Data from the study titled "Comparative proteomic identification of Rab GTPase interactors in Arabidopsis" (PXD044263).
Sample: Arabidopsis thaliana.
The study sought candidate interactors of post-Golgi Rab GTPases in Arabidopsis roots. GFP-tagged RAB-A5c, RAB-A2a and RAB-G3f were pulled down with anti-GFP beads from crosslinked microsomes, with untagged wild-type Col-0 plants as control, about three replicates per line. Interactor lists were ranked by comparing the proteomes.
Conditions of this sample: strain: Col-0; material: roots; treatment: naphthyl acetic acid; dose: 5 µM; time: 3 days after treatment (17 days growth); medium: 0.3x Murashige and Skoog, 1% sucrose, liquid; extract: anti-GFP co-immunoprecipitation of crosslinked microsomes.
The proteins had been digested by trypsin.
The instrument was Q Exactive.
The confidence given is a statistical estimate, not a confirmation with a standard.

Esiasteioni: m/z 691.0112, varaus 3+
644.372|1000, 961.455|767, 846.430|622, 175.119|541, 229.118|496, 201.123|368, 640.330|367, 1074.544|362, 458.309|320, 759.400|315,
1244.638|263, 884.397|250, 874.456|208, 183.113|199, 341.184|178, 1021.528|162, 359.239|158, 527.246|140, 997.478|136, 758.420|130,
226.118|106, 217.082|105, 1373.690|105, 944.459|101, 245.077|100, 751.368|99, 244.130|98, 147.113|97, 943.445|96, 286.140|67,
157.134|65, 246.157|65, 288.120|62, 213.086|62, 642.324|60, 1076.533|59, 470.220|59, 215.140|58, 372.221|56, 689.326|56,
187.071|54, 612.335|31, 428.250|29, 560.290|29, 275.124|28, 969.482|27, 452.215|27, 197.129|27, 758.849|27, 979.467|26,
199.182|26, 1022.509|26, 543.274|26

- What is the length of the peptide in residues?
  Number of residues: 19.

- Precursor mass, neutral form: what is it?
  The expression (m/z − 1.00728) × 3 evaluates to 2070.012 Da.

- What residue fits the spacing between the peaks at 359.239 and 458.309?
  The gap amounts to 99.070; the matching residue is valine (V) at residue mass 99.068.

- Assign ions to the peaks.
    175.119 y1 +R
  246.157 y2 +A
  359.239 y3 +L
  458.309 y4 +V
  644.372 y6 +GE
  759.400 y7 +D
  846.430 y8 +S
  961.455 y9 +D
  1074.544 y10 +I
  1244.638 y12 +GI
  1373.690 y13 +E
  979.467 y18++
  229.118 b2 +ID
  884.397 b8
  997.478 b9 +I
  943.445 y9-H2O
  201.123 a2
  969.482 a9
  187.071 int(EG)
  213.086 int(PD)
  217.082 int(DE-CO)
  244.130 int(DK)
  245.077 int(DE)
  286.140 int(GEV)
  341.184 int(PDK)
  428.250 int(KEGI)
  470.220 int(EPDK)
  527.246 int(PDKEG)
  640.330 int(PDKEGI)

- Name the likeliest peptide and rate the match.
  IDEPDKEGIIDSDGEVLAR (confident)

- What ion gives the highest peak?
  mz=644.372; ion=y6; description=the last 6 residues (GEVLAR), charge 1+